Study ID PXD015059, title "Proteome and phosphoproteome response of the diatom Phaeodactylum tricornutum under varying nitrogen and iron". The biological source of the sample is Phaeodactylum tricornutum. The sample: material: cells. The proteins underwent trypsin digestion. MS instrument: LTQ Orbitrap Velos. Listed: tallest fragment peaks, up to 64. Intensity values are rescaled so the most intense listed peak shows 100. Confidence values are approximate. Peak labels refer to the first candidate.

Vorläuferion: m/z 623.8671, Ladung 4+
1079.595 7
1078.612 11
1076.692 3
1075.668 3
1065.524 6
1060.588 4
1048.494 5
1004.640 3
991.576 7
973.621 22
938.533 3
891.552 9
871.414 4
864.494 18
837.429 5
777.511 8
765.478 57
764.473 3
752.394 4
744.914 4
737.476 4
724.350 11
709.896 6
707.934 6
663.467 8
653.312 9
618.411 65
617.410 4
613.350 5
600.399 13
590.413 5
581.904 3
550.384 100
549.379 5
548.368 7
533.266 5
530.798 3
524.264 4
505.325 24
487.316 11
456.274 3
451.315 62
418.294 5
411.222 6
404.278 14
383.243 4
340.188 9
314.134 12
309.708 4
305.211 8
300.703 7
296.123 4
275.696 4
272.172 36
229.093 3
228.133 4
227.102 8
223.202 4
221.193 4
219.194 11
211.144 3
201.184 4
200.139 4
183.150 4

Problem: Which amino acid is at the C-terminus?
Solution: K, that is, lysine.

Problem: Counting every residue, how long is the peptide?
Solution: 17 amino acid residues.

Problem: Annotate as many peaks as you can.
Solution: y1 +K[iTRAQ8plex] at 451.315, y2 +V at 550.384, y2++ at 275.696, y3 +I at 663.467, y4 +N at 777.511, y5 +N at 891.552, y6 +L at 1004.640, y7 +A at 1075.668, y10++ +PLE at 707.934, y13++ +PES at 864.494, b1 +[iTRAQ8plex]-V at 404.278, b2 +T at 505.325, b3 +I at 618.411, b4 +F at 765.478, b6 +PE at 991.576, b7 +S at 1078.612, b2-H2O at 487.316, b3-H2O at 600.399, b7-H2O at 1060.588, a3 at 590.413, internal-PL-CO at 183.150, internal-LN-CO at 200.139, internal-PL at 211.144, internal-PE at 227.102, internal-LN at 228.133, internal-NN at 229.093, internal-PES-H2O at 296.123, internal-PES at 314.134, internal-PLE at 340.188, internal-PLEA at 411.222, internal-PESPLE at 653.312, tag ion at 305.211

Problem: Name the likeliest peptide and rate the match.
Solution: [iTRAQ8plex]-VTIFPESPLEALNNIVK[iTRAQ8plex]
Confidence in the match: 99%
Not ruled out: nothing close

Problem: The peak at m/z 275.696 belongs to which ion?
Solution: m/z 275.696 = y2++; the last 2 residues (VK), charge 2+.

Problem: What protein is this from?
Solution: Uncharacterized protein (PTTT1_LOCUS11641, A0A8J9SRN8), residues 107 to 123.

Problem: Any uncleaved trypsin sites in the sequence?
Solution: No missed cleavages.